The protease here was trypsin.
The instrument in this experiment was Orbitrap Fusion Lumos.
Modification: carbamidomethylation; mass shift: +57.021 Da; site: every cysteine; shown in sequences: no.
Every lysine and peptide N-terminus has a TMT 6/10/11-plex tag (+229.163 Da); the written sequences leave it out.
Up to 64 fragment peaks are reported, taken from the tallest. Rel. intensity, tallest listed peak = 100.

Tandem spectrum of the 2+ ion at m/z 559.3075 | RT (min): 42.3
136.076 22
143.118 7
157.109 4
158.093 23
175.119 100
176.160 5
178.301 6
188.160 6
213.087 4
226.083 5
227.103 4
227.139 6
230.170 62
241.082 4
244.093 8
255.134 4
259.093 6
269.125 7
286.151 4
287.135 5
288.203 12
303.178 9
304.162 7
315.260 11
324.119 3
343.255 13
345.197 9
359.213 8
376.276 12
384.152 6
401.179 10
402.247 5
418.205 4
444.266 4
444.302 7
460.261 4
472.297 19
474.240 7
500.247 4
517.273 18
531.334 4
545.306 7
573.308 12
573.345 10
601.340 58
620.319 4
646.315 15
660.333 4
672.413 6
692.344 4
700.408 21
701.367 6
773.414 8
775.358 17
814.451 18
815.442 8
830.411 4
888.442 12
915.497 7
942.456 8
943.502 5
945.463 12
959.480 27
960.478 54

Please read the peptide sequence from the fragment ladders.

Precursor m/z 559.3075, charge 2+, neutral mass 1116.600 Da.

Reading the y ions from the C-terminus, with water plus a proton (19.018) as the start:
y1 175.119: +156.101 = R
y2 304.162: +129.043 = E
y3 418.205: +114.043 = N
y4 517.273: +99.068 = V
y5 646.315: +129.042 = E
y6 775.358: +129.043 = E
Taking the last y ion from MH+ leaves 342.25 = L/I with the terminal +229.16

We read the b series from the N-terminus, starting from a proton (1.007):
b1 343.255: +342.248 = L/I with the terminal +229.16
b2 472.297: +129.042 = E
b3 601.340: +129.043 = E
b4 700.408: +99.068 = V
b5 814.451: +114.043 = N
b6 943.502: +129.051 = E
Step from the last b ion to MH+ less water: 156.10 = R

Calculated mass 1116.598 Da; matched peptide LEEVNER. Note that the steps do not separate L from I.

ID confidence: high
What each peak is: 157.109 y1-H2O, 158.093 y1-NH3, 175.119 y1, 226.083 int(NE-H2O), 230.170 intact tag, 241.082 int(EE-H2O), 244.093 int(NE), 259.093 int(EE), 286.151 y2-H2O, 287.135 y2-NH3, 304.162 y2, 315.260 a1, 343.255 b1, 401.179 y3-NH3, 418.205 y3, 444.302 a2, 472.297 b2, 500.247 y4-NH3, 517.273 y4, 573.345 a3, 601.340 b3, 646.315 y5, 672.413 a4, 700.408 b4, 775.358 y6, 814.451 b5, 915.497 a6, 943.502 b6
Further peaks fit a co-eluting peptide: DEVQELR (2+, m/z 559.31): 288.203 y2, 474.240 b2, 545.306 y4, 573.308 b3, 701.367 b4, 773.414 y6, 830.411 b5